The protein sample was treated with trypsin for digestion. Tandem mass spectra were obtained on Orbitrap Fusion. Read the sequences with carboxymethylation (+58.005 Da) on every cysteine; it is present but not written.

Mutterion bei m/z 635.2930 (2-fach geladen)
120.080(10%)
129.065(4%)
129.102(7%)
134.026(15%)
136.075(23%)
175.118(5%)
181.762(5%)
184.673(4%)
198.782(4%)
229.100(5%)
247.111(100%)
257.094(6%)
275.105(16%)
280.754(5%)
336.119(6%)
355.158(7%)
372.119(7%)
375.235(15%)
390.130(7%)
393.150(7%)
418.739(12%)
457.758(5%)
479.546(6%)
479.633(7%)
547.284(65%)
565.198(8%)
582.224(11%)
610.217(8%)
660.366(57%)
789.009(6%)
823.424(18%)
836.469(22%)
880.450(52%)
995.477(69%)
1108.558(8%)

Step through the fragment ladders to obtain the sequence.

Since the precursor at m/z 635.2930 has charge 2+, its neutral mass is 1268.571 Da.

y series, C-terminal residue first, counted from water plus a proton (19.018):
y1 175.118: +156.100 = R
y3 375.235: +200.117 = a gap that could be L/I + S, or T + V
y5 547.284: +172.049 = a gap that could be D + G
y6 660.366: +113.082 = L/I
y7 823.424: +163.058 = Y
y8 880.450: +57.026 = G
y9 995.477: +115.027 = D
y10 1108.558: +113.081 = L/I
From the end of the y ladder to the whole peptide (MH+): 161.02 = C(+58.01)

b series, N-terminal end first, starting from the mass of a proton (1.007):
b2 275.105: +274.098 = a gap that could be C(+58.01) + L/I
b3 390.130: +115.025 = D
b5 610.217: +220.087 = a gap that could be G + Y

From these steps alone: CLDGYL<172.049><200.117>R. I and L are not distinguished.

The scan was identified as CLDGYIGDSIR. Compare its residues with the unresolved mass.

GD accounts for the 172.049 gap (calc. 172.048).
SI accounts for the 200.117 gap (calc. 200.116).
Its calculated mass is 1268.571 Da, and the precursor gives 1268.571.

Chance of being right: 99%
What each peak is:
| m/z | ion |
|---|---|
| 134.026 | a1 |
| 136.075 | imm Y |
| 175.118 | y1 |
| 247.111 | a2 |
| 257.094 | b2-H2O |
| 275.105 | b2 |
| 336.119 | internal DGY |
| 372.119 | b3-H2O |
| 375.235 | y3 |
| 390.130 | b3 |
| 547.284 | y5 |
| 582.224 | a5 |
| 610.217 | b5 |
| 660.366 | y6 |
| 823.424 | y7 |
| 880.450 | y8 |
| 995.477 | y9 |
| 1108.558 | y10 |